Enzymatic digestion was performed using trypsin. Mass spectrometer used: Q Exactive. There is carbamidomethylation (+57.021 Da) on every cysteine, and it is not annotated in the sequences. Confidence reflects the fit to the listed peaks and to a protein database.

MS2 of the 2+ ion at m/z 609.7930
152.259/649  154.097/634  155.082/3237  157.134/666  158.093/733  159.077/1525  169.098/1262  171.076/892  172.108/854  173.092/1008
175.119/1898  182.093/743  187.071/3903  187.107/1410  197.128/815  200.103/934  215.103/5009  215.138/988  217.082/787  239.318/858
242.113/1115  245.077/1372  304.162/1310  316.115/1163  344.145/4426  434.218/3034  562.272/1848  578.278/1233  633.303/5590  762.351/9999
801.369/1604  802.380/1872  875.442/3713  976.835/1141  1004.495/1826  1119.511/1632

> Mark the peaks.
{"y1": 175.119, "y3": 434.218, "y4": 562.272, "y6": 762.351, "y7": 875.442, "y9": 1119.511, "b2": 215.103, "b3": 344.145, "y1-NH3": 158.093, "a2": 187.107, "int. AQ-CO": 172.108, "int. AQ": 200.103, "int. DE-CO": 217.082, "int. DE": 245.077}

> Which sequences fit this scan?
VDEIEAQQMR (confident)